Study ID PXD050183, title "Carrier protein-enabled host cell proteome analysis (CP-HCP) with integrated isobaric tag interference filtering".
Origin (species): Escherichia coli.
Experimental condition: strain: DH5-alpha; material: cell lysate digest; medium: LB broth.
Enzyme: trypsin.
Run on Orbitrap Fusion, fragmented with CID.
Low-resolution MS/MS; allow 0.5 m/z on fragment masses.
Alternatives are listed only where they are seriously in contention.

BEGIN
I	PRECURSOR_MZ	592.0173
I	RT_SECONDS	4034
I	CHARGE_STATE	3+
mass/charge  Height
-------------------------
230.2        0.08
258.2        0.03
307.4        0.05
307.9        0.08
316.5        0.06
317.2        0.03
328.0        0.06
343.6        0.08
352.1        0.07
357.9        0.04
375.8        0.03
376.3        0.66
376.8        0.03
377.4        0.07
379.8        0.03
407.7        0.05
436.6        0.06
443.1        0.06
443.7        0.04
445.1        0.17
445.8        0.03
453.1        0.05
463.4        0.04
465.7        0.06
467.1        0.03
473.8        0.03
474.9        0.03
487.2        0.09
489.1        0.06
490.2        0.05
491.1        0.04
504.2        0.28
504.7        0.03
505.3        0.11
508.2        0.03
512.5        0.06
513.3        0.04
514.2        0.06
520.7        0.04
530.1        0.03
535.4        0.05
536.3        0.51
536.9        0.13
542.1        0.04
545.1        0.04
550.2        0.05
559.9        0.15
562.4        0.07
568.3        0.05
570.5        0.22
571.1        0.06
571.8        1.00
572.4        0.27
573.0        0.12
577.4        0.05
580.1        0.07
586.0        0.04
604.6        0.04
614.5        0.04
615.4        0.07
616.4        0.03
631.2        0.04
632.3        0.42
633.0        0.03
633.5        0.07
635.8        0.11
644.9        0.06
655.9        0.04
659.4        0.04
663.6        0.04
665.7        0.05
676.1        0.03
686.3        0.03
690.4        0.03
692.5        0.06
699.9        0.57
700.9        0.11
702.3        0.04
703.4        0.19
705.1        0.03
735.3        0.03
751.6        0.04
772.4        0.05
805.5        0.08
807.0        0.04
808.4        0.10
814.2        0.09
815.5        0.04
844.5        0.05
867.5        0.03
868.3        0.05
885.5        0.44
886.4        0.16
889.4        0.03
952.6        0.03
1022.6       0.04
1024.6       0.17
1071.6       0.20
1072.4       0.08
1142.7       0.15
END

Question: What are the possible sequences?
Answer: {"(tmt)-LEQTLAWAQQK(tmt)": "near certain, 99%"}

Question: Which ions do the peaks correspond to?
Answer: 376.3 y1, 445.1 y5++, 487.2 y2-NH3, 504.2 y2, 536.3 b7++, 571.8 b8++, 572.4 a3, 615.4 y3-NH3, 616.4 y3-NH3 13C, 632.3 y3, 635.8 b9++, 699.9 b10++, 703.4 y4, 885.5 b6, 886.4 b6 13C, 889.4 y5, 1071.6 b7, 1072.4 b7 13C, 1142.7 b8

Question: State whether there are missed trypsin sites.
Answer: No, none.

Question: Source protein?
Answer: Bifunctional protein TrpGD (trpGD, P00904), residues 183 to 193.